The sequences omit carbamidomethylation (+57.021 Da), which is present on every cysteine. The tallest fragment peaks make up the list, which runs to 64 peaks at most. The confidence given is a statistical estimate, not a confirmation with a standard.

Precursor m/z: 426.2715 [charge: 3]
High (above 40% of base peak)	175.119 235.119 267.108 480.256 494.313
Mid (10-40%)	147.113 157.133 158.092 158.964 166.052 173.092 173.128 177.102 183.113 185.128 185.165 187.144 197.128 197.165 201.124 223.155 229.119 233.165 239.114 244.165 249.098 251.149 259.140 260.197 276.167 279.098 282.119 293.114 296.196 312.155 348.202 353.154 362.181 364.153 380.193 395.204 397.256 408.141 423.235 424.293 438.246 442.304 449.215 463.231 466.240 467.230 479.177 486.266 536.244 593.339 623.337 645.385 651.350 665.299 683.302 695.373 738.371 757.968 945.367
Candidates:
#1 KLVTIIDPHIK (confidence 90%)
Elemental formula: C60H105N15O15 | Error: +0.9 ppm | Backbone bonds with an ion: 5 of 10 | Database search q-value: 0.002 | Protein's organism: Madurella mycetomatis | Measured neutral mass: 1275.793 Da | Residues the ladder does not order: K1-T4, I5-D7
Ion assignments:
y4 494.313
y2 260.197
y1 147.113
y3 397.256
b4 442.304
b4-H2O 424.293
Probably co-isolated: HELSSELGFTR/3 at m/z 425.88, with y1 175.119, b2 267.108, y2 276.167, b3 380.193, y3 423.235, y4 480.256, y5 593.339, b6 683.302

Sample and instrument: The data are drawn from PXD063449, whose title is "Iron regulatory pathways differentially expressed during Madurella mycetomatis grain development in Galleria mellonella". This one is from Madurella mycetomatis. Conditions of this sample: strain: MM55; material: mycelia; treatment: iron limitation; time: 7 days; medium: iron-deplete yeast nitrogen base with glucose and glutamine, pH 6.5; extract: SDS lysate, FASP tryptic digest. Enzymatic digestion was performed using trypsin. Fragmentation: HCD; instrument: Q Exactive.